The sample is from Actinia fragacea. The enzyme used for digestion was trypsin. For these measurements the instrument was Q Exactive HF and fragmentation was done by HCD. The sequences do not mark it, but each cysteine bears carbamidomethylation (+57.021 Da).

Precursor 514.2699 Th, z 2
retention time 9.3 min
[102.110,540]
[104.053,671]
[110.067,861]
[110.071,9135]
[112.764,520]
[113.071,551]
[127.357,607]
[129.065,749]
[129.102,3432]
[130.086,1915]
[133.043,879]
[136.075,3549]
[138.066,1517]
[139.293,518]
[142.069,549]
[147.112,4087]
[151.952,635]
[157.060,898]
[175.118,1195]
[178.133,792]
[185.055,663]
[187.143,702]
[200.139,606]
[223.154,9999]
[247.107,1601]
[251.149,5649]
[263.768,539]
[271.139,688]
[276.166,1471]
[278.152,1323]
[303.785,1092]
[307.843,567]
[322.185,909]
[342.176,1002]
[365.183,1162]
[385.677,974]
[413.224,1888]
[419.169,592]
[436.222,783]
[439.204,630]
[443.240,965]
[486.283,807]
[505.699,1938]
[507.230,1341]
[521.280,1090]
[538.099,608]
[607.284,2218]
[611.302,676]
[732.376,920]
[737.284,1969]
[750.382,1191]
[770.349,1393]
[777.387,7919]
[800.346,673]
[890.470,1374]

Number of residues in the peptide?
Residues: 10.

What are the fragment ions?
y1 at 147.11, y2 at 278.15, y3 at 365.18, y4 at 436.22, y8 at 777.39, y9 at 890.47, b2 at 251.15, b3 at 322.19, b5 at 521.28, b8 at 750.38, y1-H2O at 129.10, y1-NH3 at 130.09, b8-H2O at 732.38, a2 at 223.15, internal AQA at 271.14, internal AQAA at 342.18, imm(M) at 104.05, imm(H) at 110.07

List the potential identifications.
HIAQAAASMK, probability 99%

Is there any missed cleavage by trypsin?
It has none.

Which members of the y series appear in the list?
y1, y2, y3, y4, y8 and y9.

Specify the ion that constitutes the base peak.
That's a2 at m/z 223.154, in other words the first 2 residues (HI), charge 1+, minus CO.

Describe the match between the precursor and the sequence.
m/z (calc) = 514.2713; error = -2.7 ppm.